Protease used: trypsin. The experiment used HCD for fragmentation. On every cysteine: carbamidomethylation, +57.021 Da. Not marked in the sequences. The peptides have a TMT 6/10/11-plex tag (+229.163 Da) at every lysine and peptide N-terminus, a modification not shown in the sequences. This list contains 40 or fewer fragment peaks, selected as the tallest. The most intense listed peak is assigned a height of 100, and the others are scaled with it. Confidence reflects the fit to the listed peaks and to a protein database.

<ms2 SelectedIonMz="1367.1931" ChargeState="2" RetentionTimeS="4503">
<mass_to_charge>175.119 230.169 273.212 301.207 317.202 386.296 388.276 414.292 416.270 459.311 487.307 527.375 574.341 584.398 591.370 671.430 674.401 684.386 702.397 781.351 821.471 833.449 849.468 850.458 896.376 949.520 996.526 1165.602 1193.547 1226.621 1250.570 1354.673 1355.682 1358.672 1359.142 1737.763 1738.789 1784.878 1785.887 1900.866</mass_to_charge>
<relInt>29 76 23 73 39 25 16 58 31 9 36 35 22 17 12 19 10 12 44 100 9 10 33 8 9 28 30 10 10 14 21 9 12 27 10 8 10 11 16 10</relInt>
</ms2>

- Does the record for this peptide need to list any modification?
  None to report.

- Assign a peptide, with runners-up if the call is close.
  AILGSYDSELTQTEYSTQLTQR (confident, 99%)

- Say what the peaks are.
  175.119 -> y1, 833.449 -> y7, 996.526 -> y8, 1226.621 -> y10, 1354.673 -> y11, 1784.878 -> y15, 301.207 -> b1, 414.292 -> b2, 527.375 -> b3, 584.398 -> b4, 671.430 -> b5, 949.520 -> b7, 1165.602 -> b9, 273.212 -> a1, 386.296 -> a2, 1358.672 -> parent-NH3²⁺, 230.169 -> tag ion, 1355.682 -> y11 13C, 1785.887 -> y15 13C